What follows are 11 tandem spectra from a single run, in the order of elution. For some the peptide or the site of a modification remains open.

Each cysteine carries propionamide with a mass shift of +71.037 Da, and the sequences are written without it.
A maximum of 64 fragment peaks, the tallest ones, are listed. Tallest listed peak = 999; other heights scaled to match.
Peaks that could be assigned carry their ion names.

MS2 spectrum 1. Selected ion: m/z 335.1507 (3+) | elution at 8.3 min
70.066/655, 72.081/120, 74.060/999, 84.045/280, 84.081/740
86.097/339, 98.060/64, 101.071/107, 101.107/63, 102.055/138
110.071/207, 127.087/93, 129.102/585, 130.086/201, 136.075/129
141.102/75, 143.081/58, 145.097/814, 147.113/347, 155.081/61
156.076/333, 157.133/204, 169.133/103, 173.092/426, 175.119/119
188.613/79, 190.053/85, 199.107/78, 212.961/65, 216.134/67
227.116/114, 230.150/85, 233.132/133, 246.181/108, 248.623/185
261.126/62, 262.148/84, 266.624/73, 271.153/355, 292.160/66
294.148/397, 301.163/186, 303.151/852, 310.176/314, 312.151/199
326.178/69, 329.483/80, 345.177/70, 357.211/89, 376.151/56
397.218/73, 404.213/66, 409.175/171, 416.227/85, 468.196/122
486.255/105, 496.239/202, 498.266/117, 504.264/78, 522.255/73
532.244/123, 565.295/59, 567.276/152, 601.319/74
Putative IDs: unassigned

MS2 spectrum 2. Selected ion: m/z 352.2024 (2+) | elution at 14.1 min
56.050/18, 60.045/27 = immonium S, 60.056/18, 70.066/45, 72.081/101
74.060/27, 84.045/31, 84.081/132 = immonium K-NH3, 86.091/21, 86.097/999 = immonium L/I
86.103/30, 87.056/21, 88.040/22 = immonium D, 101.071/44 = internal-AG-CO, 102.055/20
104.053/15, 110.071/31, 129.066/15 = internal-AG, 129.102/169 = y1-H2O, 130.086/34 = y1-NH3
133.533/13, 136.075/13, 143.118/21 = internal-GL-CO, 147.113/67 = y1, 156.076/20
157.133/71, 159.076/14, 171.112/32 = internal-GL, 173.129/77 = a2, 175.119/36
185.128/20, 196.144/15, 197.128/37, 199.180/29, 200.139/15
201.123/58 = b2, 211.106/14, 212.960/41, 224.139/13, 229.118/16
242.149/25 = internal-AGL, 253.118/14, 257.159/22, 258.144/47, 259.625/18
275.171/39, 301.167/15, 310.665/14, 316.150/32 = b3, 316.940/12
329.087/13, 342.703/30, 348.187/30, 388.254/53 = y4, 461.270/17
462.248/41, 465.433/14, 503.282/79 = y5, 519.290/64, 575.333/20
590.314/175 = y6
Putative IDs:
#1 ISDAGLK (prob. 0.50)

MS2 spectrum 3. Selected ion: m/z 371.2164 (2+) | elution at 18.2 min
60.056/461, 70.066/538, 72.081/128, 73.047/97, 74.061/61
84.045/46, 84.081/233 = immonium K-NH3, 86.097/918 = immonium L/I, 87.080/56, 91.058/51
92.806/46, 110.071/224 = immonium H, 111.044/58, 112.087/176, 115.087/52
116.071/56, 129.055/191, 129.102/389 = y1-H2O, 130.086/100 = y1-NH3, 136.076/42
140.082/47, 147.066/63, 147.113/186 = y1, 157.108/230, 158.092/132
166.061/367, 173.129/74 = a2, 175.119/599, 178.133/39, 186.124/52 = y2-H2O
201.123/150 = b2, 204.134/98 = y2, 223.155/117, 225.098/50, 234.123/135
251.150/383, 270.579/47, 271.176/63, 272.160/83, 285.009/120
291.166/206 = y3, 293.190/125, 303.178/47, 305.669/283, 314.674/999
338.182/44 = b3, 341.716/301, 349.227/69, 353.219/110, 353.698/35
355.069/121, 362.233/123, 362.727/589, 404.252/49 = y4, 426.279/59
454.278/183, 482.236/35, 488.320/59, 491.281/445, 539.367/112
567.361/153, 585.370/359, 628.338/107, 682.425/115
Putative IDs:
#1 SLHLSGK (prob. 0.60)

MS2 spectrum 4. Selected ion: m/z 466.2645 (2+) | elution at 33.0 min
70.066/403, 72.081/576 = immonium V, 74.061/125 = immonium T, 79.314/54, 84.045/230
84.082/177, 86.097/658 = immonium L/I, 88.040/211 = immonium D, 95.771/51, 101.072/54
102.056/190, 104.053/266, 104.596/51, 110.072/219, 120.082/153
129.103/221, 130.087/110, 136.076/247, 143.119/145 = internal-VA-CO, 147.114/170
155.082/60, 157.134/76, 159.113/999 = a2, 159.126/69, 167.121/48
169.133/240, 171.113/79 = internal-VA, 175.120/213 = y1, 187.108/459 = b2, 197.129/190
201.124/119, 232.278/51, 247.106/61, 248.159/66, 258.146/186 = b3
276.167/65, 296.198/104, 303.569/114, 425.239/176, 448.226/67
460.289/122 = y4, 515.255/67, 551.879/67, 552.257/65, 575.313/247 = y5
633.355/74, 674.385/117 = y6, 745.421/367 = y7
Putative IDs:
#1 SVAVDATLR (prob. 0.90)
Mods: none; Residues whose order the peaks leave open: S1-V2, A6-L8

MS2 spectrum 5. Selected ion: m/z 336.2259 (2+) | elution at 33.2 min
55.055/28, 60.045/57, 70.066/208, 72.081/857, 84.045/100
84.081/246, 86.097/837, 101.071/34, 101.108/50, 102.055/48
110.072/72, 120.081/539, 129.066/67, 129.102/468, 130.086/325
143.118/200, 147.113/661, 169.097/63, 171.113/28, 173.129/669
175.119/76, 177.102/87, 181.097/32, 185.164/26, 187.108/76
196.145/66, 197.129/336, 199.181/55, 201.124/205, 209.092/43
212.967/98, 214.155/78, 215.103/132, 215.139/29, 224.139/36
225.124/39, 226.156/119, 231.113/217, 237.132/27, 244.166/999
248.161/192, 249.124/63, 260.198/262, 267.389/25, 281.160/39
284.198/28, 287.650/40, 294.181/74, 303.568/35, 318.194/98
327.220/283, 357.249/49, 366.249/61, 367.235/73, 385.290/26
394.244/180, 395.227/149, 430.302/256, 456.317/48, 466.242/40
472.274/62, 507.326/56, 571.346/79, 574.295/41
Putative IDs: unknown

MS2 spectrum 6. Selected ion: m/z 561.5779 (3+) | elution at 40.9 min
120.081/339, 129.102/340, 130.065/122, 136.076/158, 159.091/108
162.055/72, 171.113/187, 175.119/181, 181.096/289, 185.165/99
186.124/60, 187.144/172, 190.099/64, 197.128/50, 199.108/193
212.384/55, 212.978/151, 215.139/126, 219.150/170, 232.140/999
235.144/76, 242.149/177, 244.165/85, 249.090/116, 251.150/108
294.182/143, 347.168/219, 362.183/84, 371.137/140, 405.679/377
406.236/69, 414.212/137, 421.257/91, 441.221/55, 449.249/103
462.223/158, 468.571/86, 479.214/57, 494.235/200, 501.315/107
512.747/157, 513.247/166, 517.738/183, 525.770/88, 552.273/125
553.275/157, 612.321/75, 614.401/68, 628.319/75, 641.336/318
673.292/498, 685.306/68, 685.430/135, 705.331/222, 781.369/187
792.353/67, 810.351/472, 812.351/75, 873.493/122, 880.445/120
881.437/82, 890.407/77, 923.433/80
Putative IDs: not identified

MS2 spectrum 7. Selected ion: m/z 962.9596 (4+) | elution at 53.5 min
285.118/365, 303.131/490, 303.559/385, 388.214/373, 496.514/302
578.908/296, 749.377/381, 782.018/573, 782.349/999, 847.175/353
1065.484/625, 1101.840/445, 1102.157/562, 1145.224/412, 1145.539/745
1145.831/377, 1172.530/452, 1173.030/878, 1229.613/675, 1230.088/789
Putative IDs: none found

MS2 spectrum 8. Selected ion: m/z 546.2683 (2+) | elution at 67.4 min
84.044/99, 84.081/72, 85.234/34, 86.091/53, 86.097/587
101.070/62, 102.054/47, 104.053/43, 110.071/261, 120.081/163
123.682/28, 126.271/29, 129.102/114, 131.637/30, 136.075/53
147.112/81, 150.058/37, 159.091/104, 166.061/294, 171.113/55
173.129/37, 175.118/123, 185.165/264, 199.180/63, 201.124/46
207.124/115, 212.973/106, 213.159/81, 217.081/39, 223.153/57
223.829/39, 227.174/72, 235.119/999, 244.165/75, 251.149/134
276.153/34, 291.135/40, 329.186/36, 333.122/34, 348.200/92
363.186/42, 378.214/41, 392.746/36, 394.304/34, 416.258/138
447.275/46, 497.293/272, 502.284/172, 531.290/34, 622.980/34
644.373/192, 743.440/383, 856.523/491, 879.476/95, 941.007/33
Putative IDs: unassigned

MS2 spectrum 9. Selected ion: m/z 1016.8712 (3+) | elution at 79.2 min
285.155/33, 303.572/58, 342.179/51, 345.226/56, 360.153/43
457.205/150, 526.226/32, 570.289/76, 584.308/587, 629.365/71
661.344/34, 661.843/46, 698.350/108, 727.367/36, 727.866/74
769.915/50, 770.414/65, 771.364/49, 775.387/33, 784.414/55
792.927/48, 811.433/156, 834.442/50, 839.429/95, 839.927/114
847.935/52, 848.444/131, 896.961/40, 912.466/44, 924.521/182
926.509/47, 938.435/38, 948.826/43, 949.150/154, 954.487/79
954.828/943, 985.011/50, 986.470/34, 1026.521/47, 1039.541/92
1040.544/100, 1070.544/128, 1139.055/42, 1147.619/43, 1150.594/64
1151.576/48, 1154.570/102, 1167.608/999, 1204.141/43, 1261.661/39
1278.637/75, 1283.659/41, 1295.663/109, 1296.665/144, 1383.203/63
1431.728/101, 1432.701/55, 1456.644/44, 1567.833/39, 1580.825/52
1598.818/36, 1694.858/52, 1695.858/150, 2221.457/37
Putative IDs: none found

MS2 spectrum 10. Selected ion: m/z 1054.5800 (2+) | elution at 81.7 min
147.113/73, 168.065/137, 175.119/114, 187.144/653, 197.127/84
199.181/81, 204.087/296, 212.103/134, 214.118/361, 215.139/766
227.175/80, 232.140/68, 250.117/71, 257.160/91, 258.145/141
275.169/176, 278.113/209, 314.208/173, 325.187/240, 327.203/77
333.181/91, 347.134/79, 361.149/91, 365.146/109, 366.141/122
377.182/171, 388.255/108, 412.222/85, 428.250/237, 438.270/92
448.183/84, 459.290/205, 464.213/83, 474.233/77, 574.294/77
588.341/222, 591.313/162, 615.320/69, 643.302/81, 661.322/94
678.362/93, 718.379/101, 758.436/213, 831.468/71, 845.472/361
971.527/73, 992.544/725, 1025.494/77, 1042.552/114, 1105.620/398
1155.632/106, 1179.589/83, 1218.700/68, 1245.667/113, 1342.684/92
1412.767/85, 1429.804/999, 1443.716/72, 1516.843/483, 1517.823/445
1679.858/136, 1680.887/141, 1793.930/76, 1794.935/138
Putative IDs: unknown

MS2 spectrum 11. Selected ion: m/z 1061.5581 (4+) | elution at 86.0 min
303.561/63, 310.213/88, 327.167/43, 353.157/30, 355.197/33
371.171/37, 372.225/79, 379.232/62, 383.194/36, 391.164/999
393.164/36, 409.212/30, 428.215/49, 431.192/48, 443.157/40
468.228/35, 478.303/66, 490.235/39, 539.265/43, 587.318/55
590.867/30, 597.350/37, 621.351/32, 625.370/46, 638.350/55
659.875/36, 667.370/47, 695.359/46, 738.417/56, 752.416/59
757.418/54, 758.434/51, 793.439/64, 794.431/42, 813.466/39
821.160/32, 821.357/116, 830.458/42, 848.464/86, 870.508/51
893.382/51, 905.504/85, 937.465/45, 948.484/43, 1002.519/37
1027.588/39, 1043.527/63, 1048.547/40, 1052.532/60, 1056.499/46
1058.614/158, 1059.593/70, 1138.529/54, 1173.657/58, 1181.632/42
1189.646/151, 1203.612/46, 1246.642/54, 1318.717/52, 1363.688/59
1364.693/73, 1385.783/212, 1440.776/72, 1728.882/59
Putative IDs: not identified

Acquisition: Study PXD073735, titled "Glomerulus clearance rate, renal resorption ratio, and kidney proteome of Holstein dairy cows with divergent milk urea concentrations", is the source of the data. Organism: Bos taurus. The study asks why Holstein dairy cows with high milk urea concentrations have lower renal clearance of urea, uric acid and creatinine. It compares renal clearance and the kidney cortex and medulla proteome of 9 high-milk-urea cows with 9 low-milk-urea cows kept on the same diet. Sample conditions: strain: German Holstein; material: kidney cortex and medulla; medium: total mixed ration, 15% crude protein. Protein digestion was performed with trypsin. The mass spectrometer was Q Exactive HF.